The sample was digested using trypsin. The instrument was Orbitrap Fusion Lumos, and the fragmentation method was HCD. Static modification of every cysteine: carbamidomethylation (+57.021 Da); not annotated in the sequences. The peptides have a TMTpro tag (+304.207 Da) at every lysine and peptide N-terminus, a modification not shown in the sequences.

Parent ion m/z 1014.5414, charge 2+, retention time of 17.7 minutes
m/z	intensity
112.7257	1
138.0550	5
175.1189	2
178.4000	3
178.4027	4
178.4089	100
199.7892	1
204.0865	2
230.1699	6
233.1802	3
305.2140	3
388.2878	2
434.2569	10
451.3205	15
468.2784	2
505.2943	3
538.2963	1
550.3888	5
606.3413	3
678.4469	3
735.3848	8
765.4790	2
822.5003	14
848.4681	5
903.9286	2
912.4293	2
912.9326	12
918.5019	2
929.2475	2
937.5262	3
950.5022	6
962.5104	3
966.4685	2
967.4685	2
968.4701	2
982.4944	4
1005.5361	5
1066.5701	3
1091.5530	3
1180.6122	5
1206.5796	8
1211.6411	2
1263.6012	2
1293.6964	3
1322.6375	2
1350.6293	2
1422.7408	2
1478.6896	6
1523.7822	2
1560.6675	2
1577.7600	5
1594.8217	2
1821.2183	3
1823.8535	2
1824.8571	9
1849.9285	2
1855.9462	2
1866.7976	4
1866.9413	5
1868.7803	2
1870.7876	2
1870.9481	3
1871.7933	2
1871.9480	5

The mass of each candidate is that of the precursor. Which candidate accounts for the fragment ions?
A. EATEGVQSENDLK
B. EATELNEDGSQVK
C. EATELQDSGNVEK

(B)
Series b and y, matched ions: 10 for A, 24 for B and 14 for C.

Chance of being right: 99%
Peak annotations: 305.2140 [cleaved tag]; 434.2569 [b1]; 451.3205 [y1]; 505.2943 [b2]; 550.3888 [y2]; 606.3413 [b3]; 678.4469 [y3]; 735.3848 [b4]; 765.4790 [y4]; 822.5003 [y5]; 848.4681 [b5]; 937.5262 [y6]; 962.5104 [b6]; 1005.5361 [prec-H2O++]; 1066.5701 [y7]; 1091.5530 [b7]; 1180.6122 [y8]; 1206.5796 [b8]; 1263.6012 [b9]; 1293.6964 [y9]; 1322.6375 [a10]; 1350.6293 [b10]; 1422.7408 [y10]; 1478.6896 [b11]; 1523.7822 [y11]; 1577.7600 [b12]; 1594.8217 [y12]